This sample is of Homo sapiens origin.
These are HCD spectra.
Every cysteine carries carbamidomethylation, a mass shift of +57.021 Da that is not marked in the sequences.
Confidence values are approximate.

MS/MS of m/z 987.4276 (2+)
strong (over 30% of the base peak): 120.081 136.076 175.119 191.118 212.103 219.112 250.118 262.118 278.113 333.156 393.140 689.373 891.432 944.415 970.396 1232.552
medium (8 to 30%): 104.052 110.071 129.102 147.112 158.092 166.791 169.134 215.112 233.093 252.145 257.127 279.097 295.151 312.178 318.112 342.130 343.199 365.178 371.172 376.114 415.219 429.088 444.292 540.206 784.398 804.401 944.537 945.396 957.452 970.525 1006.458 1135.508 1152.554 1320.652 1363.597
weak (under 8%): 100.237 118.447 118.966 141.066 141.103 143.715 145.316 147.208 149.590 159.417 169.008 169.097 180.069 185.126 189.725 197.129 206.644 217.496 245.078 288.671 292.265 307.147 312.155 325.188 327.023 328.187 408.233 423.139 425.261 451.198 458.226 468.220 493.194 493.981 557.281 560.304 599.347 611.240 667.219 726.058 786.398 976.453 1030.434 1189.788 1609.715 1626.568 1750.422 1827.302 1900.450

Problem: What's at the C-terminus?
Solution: It is arginine (R).

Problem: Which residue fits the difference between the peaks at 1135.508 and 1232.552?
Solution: A residue mass of 97.053, that of proline (P), matches the observed gap of 97.044.

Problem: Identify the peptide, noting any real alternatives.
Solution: AFNYDMPEDSDTYLHR
Conf.: high
Close rivals: none

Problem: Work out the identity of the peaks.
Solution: 175.119 (y1); 312.178 (y2); 425.261 (y3); 689.373 (y5); 804.401 (y6); 891.432 (y7); 1006.458 (y8); 1135.508 (y9); 1232.552 (y10); 1363.597 (y11); 219.112 (b2); 333.156 (b3); 611.240 (b5); 158.092 (y1-NH3); 295.151 (y2-NH3); 408.233 (y3-NH3); 191.118 (a2); 245.078 (ED internal); 250.118 (NY-CO internal); 262.118 (FN internal); 278.113 (NY internal); 279.097 (YD internal); 342.130 (PED internal); 393.140 (NYD internal); 540.206 (FNYD internal); 104.052 (imm(M)); 110.071 (imm(H)); 120.081 (imm(F)); 136.076 (imm(Y))

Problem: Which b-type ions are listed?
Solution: b2, b3 and b5.

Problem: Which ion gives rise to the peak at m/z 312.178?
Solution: The peak at m/z 312.178 is y2: the last 2 residues (HR), charge 1+.

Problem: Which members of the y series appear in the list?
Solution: y1, y2, y3, y5, y6, y7, y8, y9, y10 and y11.

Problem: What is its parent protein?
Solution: Spliceosome RNA helicase DDX39B (DDX39B, Q13838), residues 359 to 374.